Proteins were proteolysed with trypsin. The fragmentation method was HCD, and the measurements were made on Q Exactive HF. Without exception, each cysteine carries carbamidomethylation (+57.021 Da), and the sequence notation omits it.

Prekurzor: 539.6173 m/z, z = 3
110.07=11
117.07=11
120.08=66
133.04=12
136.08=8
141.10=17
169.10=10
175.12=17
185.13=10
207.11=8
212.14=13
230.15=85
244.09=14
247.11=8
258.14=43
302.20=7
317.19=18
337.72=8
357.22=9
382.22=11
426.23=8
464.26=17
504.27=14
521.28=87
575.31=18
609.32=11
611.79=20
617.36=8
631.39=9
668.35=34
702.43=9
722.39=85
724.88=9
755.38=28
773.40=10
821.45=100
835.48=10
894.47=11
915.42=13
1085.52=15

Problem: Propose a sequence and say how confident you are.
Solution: APILHGLCSFGFAAR - 99%

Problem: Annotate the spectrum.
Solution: imm. H at 110.07, imm. F at 120.08, imm. C(cam) at 133.04, a2 at 141.10, b2 at 169.10, y1 at 175.12, y3 at 317.19, y4 at 464.26, y5 at 521.28, y11 2+ at 611.79, internal-PILHGL at 631.39, y6 at 668.35, b7 at 702.43, y13 2+ at 724.88, y7 at 755.38, y14 2+ at 773.40, y8 at 915.42, y10 at 1085.52

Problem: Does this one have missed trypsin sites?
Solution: No.

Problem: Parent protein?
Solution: Peroxisomal multifunctional enzyme type 2 (hsd17b4, A0A2U9BSZ8), residues 526 to 540.